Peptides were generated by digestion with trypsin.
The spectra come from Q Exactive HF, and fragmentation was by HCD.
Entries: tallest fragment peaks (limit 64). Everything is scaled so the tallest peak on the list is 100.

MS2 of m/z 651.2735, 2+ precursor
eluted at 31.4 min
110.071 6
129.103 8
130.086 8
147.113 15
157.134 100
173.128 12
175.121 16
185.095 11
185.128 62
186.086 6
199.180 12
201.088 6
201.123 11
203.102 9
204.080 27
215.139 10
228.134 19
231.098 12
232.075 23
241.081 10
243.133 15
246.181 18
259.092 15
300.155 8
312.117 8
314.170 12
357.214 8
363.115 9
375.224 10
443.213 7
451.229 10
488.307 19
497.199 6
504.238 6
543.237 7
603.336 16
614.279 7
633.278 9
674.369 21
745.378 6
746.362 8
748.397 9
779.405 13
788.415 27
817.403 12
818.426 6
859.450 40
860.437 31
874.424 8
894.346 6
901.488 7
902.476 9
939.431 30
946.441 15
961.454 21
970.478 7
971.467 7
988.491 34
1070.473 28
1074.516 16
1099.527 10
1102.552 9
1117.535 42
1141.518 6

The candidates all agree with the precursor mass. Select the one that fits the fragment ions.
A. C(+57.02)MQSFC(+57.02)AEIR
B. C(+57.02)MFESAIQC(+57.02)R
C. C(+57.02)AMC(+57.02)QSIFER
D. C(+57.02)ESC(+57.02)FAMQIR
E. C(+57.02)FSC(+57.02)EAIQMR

Pick C, C(+57.02)AMC(+57.02)QSIFER. The counts of b and y ions that match are 2 for A, 2 for B, 8 for C, 2 for D and 2 for E.

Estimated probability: 99%
Fragment assignments: [(175.121, "y(1)+"), (451.229, "y(3)+"), (779.405, "y(6)+"), (939.431, "y(7)+"), (1070.473, "y(8)+"), (1141.518, "y(9)+"), (232.075, "b(2)+"), (363.115, "b(3)+"), (204.080, "a(2)+")]